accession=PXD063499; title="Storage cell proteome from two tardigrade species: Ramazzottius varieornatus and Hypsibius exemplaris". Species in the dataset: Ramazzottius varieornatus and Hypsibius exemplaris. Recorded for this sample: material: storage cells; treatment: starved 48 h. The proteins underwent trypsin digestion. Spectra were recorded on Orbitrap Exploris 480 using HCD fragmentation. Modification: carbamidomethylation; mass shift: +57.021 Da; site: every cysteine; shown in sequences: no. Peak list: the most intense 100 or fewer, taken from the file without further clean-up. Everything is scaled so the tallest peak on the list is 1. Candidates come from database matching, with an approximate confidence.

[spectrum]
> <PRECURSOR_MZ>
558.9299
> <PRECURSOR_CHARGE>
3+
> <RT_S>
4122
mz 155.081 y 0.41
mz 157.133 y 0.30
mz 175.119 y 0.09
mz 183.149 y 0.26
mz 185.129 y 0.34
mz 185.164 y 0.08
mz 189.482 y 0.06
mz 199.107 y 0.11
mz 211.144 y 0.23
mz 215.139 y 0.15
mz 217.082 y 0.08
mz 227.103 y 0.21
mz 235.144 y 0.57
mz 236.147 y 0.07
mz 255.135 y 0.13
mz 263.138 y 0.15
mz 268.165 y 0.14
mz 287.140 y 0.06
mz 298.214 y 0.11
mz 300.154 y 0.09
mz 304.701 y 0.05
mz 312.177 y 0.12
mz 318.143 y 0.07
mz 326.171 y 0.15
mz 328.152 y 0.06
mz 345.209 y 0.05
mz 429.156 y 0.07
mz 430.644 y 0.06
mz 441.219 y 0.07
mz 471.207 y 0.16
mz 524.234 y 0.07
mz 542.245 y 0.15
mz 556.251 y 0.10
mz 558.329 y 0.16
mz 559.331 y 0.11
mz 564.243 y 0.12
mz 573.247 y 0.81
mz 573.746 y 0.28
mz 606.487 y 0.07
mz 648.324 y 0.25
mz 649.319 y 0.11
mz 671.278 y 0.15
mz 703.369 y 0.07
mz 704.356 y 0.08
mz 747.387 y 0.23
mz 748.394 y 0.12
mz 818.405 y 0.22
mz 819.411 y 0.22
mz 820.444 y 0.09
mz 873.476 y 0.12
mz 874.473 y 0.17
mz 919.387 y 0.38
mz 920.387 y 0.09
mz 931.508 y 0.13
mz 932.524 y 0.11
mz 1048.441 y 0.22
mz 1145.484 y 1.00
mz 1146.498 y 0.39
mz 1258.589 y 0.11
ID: VYGPLPETFDDEHR
Conf.: 0.99
Elemental formula: C75H107N19O25; Calculated monoisotopic mass: 1673.7686 Da; Explained intensity: 55%; From protein: Cytochrome c oxidase subunit 4 (RvY_01363-1, A0A1D1UQS3); Protein positions: 163-176; Protein's organism: Ramazzottius varieornatus; Measured neutral mass: 1673.768 Da; Order taken from the database: V1-Y2, G3-P4, T8-F9
Fragment annotation:
  155.081 internal-GP
  175.119 y(1)
  183.149 internal-PL-CO
  199.107 internal-PE-CO
  211.144 internal-PL
  227.103 internal-PE
  235.144 a(2)
  236.147 a(2) M+1
  263.138 b(2)
  268.165 internal-GPL
  312.177 y(2)
  318.143 internal-YGP
  328.152 internal-PET
  441.219 y(3)
  556.251 y(4)
  564.243 y(9)-H2O++
  573.247 y(9)++
  573.746 y(9)++ M+1
  671.278 y(5)
  919.387 y(7)
  920.387 y(7) M+1
  1048.441 y(8)
  1145.484 y(9)
  1258.589 y(10)